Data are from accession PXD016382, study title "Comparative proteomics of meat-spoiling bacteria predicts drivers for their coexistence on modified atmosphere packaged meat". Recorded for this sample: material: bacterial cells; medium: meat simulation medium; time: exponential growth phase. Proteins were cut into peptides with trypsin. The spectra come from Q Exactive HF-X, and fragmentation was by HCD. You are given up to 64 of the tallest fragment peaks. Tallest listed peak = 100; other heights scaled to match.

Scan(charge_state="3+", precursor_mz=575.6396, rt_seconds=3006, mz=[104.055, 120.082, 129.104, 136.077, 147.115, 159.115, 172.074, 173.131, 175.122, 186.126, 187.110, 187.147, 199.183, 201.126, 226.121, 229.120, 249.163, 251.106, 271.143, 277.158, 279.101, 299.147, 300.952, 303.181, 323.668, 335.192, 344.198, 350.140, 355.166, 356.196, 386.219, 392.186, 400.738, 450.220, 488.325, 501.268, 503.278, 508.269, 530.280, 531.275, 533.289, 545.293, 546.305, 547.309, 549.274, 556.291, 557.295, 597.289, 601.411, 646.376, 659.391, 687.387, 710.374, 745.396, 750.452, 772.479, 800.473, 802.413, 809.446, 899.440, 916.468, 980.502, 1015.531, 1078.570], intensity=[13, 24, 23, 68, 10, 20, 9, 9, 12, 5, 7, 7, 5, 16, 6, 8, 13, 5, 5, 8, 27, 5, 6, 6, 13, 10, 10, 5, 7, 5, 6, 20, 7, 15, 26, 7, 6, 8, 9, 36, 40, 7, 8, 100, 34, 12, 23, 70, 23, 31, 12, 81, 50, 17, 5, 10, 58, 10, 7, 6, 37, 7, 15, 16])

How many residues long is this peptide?
It contains 15 residues.

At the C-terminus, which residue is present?
R (arginine).

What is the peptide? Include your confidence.
1. KTGDFPVGNVIFM(ox)QR (prob. 0.99)

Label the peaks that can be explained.
104.055: imm M; 120.082: imm F; 175.122: y1; 271.143: internal VGN; 299.147: y4(2+); 303.181: y2; 323.668: b6(2+); 344.198: internal FPV; 386.219: y3-CH4SO; 450.220: y3; 508.269: b10(2+); 533.289: y4-CH4SO; 549.274: b5; 597.289: y4; 646.376: y5-CH4SO; 710.374: y5; 745.396: b7; 802.413: b8; 809.446: y6; 899.440: b9-NH3; 916.468: b9; 980.502: y8; 1015.531: b10